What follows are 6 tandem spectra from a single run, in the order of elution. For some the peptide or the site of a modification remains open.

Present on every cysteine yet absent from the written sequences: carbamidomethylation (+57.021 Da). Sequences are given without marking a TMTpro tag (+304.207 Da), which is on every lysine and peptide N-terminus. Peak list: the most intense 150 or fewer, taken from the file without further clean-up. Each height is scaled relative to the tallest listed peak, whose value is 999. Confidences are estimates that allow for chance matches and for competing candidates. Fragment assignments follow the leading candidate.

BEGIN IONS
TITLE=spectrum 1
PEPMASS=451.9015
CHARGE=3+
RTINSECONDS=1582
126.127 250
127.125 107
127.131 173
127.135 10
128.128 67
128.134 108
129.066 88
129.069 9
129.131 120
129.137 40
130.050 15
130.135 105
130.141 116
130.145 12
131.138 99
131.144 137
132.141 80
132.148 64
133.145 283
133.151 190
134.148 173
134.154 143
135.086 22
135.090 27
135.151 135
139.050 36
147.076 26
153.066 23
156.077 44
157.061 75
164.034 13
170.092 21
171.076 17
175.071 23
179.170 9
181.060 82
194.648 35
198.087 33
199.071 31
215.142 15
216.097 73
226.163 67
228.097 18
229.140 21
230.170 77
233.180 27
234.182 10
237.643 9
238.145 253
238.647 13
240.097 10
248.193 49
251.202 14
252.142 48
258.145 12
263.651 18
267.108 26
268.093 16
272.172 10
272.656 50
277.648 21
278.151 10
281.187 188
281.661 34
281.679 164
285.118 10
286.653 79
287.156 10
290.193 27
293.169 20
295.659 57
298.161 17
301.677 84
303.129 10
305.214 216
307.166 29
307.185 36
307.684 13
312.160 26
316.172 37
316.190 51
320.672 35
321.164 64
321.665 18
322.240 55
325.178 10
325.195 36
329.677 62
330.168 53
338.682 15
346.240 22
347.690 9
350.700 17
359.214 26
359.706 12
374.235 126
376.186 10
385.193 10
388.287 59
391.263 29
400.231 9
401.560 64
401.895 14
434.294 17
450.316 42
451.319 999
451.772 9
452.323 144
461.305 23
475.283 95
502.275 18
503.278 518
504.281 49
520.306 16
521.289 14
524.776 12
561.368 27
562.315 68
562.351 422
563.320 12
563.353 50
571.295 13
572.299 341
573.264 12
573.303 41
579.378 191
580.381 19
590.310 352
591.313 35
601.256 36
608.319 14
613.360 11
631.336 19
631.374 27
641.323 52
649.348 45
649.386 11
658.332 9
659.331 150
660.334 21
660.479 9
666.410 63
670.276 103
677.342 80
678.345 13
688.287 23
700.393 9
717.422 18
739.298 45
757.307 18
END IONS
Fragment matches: tag reporter = 126.127, tag reporter = 127.125, tag reporter = 127.131, tag reporter = 127.135, tag reporter = 128.128, tag reporter = 128.134, tag reporter = 129.131, tag reporter = 129.137, tag reporter = 130.135, tag reporter = 130.141, tag reporter = 130.145, tag reporter = 131.138, tag reporter = 131.144, tag reporter = 132.141, tag reporter = 132.148, tag reporter = 133.145, tag reporter = 133.151, tag reporter = 134.148, tag reporter = 134.154, tag reporter = 135.151, SGA-H2O internal = 198.087, SGA internal = 216.097, y1 2+ = 226.163, y3-NH3 2+ = 281.679, y3 2+ = 290.193, cleaved tag = 305.214, y4-NH3 2+ = 325.195, y1-NH3 = 434.294, b2-H3PO4 = 475.283, y3-H2O = 561.368, y3-NH3 = 562.351, y3-NH3 isotope = 563.353, b2 = 573.264, y3 = 579.378, y3 isotope = 580.381, b3-H3PO4 = 590.310, b3-H3PO4 isotope = 591.313, y4-NH3 = 649.386, y4 = 666.410, b3-H2O = 670.276, b4-H3PO4 = 677.342, b4-H3PO4 isotope = 678.345, b3 = 688.287, b4-H2O = 757.307
Best match: S[+79.9663]TDSGAK
Confidence in the match: 0.90
Close rivals: none found
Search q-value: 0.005
From protein: Zinc finger ZZ-type and EF-hand domain-containing protein 1 (ZZEF1, O43149)
Protein positions: 981-987
Taxon: Homo sapiens
Order taken from the database: S1-T2, G5-A6

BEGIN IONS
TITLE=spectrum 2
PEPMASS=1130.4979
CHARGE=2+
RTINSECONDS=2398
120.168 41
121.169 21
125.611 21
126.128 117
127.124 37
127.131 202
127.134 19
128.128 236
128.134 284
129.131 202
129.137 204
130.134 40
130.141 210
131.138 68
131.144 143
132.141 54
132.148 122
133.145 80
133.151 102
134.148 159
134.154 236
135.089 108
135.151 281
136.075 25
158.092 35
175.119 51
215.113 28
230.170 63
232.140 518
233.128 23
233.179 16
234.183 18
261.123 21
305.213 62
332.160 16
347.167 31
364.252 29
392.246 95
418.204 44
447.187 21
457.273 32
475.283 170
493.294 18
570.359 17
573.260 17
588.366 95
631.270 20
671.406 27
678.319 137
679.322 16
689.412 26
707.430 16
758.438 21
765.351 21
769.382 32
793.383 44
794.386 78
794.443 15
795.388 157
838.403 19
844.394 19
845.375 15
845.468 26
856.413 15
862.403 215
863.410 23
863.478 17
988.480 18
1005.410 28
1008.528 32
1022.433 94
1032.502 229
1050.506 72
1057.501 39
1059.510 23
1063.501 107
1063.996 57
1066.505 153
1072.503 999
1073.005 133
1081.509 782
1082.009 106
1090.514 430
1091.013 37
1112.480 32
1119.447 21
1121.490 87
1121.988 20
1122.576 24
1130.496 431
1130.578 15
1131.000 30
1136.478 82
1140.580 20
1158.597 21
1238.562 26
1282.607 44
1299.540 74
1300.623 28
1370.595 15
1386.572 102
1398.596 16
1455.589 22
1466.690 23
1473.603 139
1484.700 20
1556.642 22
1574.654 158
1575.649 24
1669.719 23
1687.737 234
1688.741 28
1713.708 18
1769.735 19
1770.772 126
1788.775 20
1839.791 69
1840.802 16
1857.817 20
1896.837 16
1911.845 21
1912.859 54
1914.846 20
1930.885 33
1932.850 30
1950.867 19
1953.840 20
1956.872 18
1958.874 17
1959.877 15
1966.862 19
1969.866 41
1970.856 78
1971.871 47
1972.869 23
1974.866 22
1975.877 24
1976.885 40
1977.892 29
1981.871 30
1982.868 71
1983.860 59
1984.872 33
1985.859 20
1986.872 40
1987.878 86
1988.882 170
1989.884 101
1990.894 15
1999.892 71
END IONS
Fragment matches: tag reporter = 126.128, tag reporter = 127.124, tag reporter = 127.131, tag reporter = 127.134, tag reporter = 128.128, tag reporter = 128.134, tag reporter = 129.131, tag reporter = 129.137, tag reporter = 130.134, tag reporter = 130.141, tag reporter = 131.138, tag reporter = 131.144, tag reporter = 132.141, tag reporter = 132.148, tag reporter = 133.145, tag reporter = 133.151, tag reporter = 134.148, tag reporter = 134.154, tag reporter = 135.151, immonium Y = 136.075, y1-NH3 = 158.092, y1 = 175.119, y2-NH3 = 215.113, y2 = 232.140, PY-CO internal = 233.128, PY internal = 261.123, cleaved tag = 305.213, PYA internal = 332.160, y3 = 347.167, a1 = 364.252, b1 = 392.246, y4 = 418.204, PYAD internal = 447.187, b2-H3PO4 = 475.283, b2 = 573.260, b3-H3PO4 = 588.366, PSPYAD internal = 631.270, y6 = 678.319, y6 isotope = 679.322, b4-H3PO4 = 689.412, y7 = 765.351, b4-H2O = 769.382, y8-H2O = 844.394, y8-NH3 = 845.375, b5-H2O = 856.413, y8 = 862.403, y8 isotope = 863.410, b6-H3PO4 = 863.478, y9-NH3 = 1005.410, y9 = 1022.433, p-H3PO4 2+ = 1081.509, p-H3PO4 2+ isotope = 1082.009, y10-NH3 = 1119.447, p-H2O 2+ = 1121.490, p-H2O 2+ isotope = 1121.988, p 2+ = 1130.496, p 2+ isotope = 1131.000, y10 = 1136.478, b8-H3PO4 = 1140.580, b8 = 1238.562, y11 = 1299.540, b9-H3PO4 = 1300.623, a9 = 1370.595, y12 = 1386.572, b9 = 1398.596, y13-H2O = 1455.589, y13 = 1473.603, b11-H3PO4 = 1484.700, y14-H2O = 1556.642, y14 = 1574.654, y14 isotope = 1575.649, y15-H2O = 1669.719, y15 = 1687.737, y15 isotope = 1688.741, y16-H3PO4 = 1770.772, b15-H3PO4 = 1930.885
Best match: ST[+79.9663]LTSSYNCPSPYADGR
Confidence in the match: 0.95
Close rivals: none found
From protein: Cadherin EGF LAG seven-pass G-type receptor 2 (CELSR2, Q9HCU4)
Protein positions: 2638-2654
Taxon: Homo sapiens
Order taken from the database: P12-Y13

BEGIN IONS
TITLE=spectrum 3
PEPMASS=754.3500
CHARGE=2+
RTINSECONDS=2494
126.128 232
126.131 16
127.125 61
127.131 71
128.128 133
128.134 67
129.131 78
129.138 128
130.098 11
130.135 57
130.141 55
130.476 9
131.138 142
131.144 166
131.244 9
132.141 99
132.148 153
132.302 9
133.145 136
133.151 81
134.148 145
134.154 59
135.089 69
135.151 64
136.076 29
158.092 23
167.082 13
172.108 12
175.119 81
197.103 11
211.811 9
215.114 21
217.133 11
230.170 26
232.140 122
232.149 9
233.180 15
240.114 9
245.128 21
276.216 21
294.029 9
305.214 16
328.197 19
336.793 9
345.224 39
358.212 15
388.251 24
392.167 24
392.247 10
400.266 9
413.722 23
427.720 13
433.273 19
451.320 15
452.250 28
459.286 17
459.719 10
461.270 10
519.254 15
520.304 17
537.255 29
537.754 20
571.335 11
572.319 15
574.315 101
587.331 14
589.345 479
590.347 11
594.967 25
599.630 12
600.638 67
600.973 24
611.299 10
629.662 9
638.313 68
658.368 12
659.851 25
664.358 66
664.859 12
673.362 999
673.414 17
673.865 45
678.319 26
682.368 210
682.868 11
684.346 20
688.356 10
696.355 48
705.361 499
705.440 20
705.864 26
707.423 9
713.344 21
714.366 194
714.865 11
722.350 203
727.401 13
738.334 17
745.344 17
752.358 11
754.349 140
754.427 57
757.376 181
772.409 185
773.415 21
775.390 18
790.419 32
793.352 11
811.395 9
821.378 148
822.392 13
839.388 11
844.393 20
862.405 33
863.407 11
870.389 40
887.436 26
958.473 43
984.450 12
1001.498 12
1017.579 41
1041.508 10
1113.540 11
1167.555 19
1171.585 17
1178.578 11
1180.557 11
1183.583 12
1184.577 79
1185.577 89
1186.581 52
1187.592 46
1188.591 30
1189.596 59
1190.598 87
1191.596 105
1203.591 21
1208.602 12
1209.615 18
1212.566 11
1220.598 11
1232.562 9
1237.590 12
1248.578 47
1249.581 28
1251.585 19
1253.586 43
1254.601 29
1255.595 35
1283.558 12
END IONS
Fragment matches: tag reporter = 126.128, tag reporter = 126.131, tag reporter = 127.125, tag reporter = 127.131, tag reporter = 128.128, tag reporter = 128.134, tag reporter = 129.131, tag reporter = 129.138, tag reporter = 130.135, tag reporter = 130.141, tag reporter = 131.138, tag reporter = 131.144, tag reporter = 132.141, tag reporter = 132.148, tag reporter = 133.145, tag reporter = 133.151, tag reporter = 134.148, tag reporter = 134.154, tag reporter = 135.151, y1-NH3 = 158.092, y1 = 175.119, y2-NH3 = 215.114, y2 = 232.140, cleaved tag = 305.214, y3-NH3 = 328.197, y3 = 345.224, PFL internal = 358.212, b1 = 452.250, b2-CH4SO = 459.286, y5-NH3 = 572.319, b3-CH4SO = 574.315, y5 = 589.345, y5 isotope = 590.347, b3 = 638.313, y6-H3PO4 = 658.368, b5-CH4SO = 688.356, p-H3PO4 2+ = 705.361, p-H3PO4 2+ isotope = 705.864, p-CH4SO 2+ = 722.350, y6-H2O = 738.334, p-H2O 2+ = 745.344, b5 = 752.358, p 2+ = 754.349, y8-H3PO4 = 772.409, y8-H3PO4 isotope = 773.415, b6-H3PO4 = 821.378, y8 = 870.389, y9-H3PO4 = 887.436, y10-H3PO4 = 958.473, b9-H3PO4 = 1178.578, b9-CH4SO = 1212.566
Best match: M[+15.9949]ADGGS[+79.9663]PFLGR
Confidence in the match: 0.99
Close rivals: none found
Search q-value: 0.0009
From protein: Vinexin (SORBS3, O60504)
Protein positions: 343-353
Taxon: Homo sapiens
Order taken from the database: A2-D3, P7-F8

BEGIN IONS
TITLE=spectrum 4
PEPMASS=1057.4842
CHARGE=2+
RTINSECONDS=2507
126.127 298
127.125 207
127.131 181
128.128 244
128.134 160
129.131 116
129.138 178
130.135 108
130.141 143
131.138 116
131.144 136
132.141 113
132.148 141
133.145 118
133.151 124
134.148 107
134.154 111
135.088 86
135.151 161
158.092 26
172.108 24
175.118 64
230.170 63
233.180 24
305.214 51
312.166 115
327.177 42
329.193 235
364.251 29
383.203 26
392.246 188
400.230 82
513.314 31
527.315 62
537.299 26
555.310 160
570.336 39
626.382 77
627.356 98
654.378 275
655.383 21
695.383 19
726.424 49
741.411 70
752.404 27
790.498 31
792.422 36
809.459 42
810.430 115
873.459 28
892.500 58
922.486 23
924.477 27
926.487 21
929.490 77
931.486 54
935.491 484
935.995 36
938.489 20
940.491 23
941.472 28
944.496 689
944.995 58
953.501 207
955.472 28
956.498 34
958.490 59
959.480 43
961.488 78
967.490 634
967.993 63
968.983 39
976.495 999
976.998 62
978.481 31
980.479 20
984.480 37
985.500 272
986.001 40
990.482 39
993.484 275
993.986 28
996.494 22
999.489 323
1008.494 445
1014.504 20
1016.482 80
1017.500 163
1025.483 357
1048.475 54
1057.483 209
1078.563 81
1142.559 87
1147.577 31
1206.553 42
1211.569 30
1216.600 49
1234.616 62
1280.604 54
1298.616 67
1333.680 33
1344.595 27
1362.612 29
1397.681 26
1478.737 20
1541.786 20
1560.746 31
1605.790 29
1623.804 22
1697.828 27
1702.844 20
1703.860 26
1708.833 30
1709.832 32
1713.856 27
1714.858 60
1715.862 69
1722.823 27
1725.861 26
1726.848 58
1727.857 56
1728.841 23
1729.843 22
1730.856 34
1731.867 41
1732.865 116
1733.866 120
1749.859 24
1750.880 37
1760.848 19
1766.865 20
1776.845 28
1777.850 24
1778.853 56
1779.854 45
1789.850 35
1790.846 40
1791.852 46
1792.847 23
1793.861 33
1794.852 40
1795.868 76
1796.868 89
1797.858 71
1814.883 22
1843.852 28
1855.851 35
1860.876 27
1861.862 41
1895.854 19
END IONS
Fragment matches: tag reporter = 126.127, tag reporter = 127.125, tag reporter = 127.131, tag reporter = 128.128, tag reporter = 128.134, tag reporter = 129.131, tag reporter = 129.138, tag reporter = 130.135, tag reporter = 130.141, tag reporter = 131.138, tag reporter = 131.144, tag reporter = 132.141, tag reporter = 132.148, tag reporter = 133.145, tag reporter = 133.151, tag reporter = 134.148, tag reporter = 134.154, tag reporter = 135.151, y1-NH3 = 158.092, y1 = 175.118, cleaved tag = 305.214, y3-NH3 = 312.166, y3 = 329.193, a1 = 364.251, y4-NH3 = 383.203, b1 = 392.246, y4 = 400.230, y5 = 513.314, a2 = 527.315, b2-H2O = 537.299, b2 = 555.310, y6 = 570.336, a3 = 626.382, y7 = 627.356, b3 = 654.378, b3 isotope = 655.383, y8 = 726.424, b4 = 741.411, y9-CH4SO = 809.459, b5-H3PO4 = 810.430, y9 = 873.459, y10-CH4SO = 956.498, b7-H3PO4 = 996.494, p-H3PO4 2+ = 1008.494, p-CH4SO 2+ = 1025.483, p-H2O 2+ = 1048.475, p 2+ = 1057.483, y12-CH4SO = 1142.559, y12 = 1206.553, y14-H3PO4 = 1362.612
Best match: SYVSS[+79.9663]GEM[+15.9949]M[+15.9949]VGGLAPGR
Confidence in the match: 0.95
Close rivals: none found
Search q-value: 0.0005
From protein: Glial fibrillary acidic protein (GFAP, P14136)
Protein positions: 13-29
Taxon: Homo sapiens
Order taken from the database: G6-M8, P15-G16

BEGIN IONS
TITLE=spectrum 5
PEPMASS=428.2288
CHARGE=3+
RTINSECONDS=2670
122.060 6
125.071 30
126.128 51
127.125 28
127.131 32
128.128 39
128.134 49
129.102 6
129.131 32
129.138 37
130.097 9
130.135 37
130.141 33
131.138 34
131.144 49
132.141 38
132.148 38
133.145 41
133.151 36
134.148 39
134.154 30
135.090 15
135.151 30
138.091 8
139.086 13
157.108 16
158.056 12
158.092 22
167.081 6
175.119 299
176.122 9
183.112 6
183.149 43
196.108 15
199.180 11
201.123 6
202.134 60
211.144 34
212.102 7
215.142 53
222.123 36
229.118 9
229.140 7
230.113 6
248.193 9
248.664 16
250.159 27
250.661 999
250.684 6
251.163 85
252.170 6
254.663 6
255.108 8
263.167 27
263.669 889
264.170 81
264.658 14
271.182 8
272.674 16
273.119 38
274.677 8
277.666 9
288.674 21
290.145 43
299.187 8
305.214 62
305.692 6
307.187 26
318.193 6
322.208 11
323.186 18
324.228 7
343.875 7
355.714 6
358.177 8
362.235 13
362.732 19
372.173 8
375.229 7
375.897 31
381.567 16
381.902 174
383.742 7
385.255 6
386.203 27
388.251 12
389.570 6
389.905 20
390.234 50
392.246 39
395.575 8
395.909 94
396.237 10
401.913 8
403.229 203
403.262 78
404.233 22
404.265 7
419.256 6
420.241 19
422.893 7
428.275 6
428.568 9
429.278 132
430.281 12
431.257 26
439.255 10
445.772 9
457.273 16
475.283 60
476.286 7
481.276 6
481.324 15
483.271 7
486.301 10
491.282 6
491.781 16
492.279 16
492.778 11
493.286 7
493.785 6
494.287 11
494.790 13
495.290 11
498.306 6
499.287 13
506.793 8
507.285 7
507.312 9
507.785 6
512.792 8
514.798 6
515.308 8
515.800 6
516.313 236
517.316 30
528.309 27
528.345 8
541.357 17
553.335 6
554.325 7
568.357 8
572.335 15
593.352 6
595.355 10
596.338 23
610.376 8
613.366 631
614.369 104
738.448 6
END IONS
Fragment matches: tag reporter = 126.128, tag reporter = 127.125, tag reporter = 127.131, tag reporter = 128.128, tag reporter = 128.134, tag reporter = 129.131, tag reporter = 129.138, tag reporter = 130.135, tag reporter = 130.141, tag reporter = 131.138, tag reporter = 131.144, tag reporter = 132.141, tag reporter = 132.148, tag reporter = 133.145, tag reporter = 133.151, tag reporter = 134.148, tag reporter = 134.154, tag reporter = 135.151, y1-H2O = 157.108, y1-NH3 = 158.092, y1 = 175.119, y1 isotope = 176.122, y2-NH3 = 273.119, y2 = 290.145, cleaved tag = 305.214, y5 2+ = 307.187, PLL internal = 324.228, y6 2+ = 355.714, y3-NH3 = 386.203, y3 = 403.229, y3 isotope = 404.233, PLLD internal = 439.255, b2-H3PO4 = 475.283, b2-H3PO4 isotope = 476.286, y4-H2O = 498.306, y4-NH3 = 499.287, y4 = 516.313, y4 isotope = 517.316, b3-H3PO4 = 572.335, y5-H2O = 595.355, y5-NH3 = 596.338, y5 = 613.366, y5 isotope = 614.369
Best match: TS[+79.9663]PPLLDR
Confidence in the match: 0.65
Close rivals: T[+79.9663]SPPLLDR (confidence 0.30)
From protein: Serine/arginine repetitive matrix protein 2 (SRRM2, Q9UQ35)
Protein positions: 2397-2404
Taxon: Homo sapiens

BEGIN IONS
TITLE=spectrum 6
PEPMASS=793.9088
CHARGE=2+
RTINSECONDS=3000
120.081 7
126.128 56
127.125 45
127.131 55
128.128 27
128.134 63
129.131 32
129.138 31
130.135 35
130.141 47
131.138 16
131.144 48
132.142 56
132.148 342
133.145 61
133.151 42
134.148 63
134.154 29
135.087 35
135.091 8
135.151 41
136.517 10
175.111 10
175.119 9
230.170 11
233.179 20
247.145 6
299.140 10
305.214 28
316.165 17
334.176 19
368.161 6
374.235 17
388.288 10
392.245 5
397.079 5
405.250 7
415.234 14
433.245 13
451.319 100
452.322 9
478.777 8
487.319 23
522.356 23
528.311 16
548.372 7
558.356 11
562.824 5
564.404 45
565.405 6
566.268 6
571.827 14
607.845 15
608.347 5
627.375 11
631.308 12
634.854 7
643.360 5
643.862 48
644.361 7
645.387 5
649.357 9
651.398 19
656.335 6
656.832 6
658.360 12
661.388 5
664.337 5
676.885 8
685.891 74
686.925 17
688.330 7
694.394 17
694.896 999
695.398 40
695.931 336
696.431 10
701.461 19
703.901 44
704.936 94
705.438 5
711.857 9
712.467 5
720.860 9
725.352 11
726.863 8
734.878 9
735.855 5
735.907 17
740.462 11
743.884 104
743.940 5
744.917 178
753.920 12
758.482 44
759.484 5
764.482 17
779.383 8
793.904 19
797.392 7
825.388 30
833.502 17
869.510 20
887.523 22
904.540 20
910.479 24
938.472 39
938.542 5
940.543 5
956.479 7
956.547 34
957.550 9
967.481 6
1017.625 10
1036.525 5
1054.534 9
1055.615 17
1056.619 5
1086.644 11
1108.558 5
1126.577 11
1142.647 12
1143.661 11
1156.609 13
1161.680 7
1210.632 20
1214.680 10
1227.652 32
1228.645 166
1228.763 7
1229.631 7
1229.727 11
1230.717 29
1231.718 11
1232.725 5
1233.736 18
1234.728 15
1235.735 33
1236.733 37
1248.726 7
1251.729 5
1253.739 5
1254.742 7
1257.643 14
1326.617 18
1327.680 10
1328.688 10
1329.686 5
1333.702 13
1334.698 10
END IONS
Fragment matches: tag reporter = 126.128, tag reporter = 127.125, tag reporter = 127.131, tag reporter = 128.128, tag reporter = 128.134, tag reporter = 129.131, tag reporter = 129.138, tag reporter = 130.135, tag reporter = 130.141, tag reporter = 131.138, tag reporter = 131.144, tag reporter = 132.142, tag reporter = 132.148, tag reporter = 133.145, tag reporter = 133.151, tag reporter = 134.148, tag reporter = 134.154, tag reporter = 135.151, cleaved tag = 305.214, y4-NH3 2+ = 374.235, y1 = 451.319, y1 isotope = 452.322, b2-H3PO4 = 487.319, y2 = 522.356, b3-H3PO4 = 558.356, y3 = 651.398, b3 = 656.335, b4-H3PO4 = 725.352, p-H3PO4 2+ = 744.917, y4 = 764.482, p 2+ = 793.904, y5-H3PO4 = 833.502, y6-H3PO4 = 904.540, b6-H3PO4 = 967.481, y7-H3PO4 = 1017.625
Best match: S[+79.9663]LAS[+79.9663]IEAK
Confidence in the match: 0.90
Close rivals: none found
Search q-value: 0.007
From protein: Protein ITPRID2 (ITPRID2, P28290)
Protein positions: 665-672
Taxon: Homo sapiens
Order taken from the database: S1-A3

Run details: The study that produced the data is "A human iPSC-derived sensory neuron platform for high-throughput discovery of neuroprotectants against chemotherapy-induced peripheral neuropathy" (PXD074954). The sample comes from Homo sapiens. Conditions of this sample: run type: fraction series; extract: Fe-NTA phosphopeptide enrichment; fraction: 23. The enzyme used for digestion was trypsin. Acquisition: HCD on Orbitrap Ascend.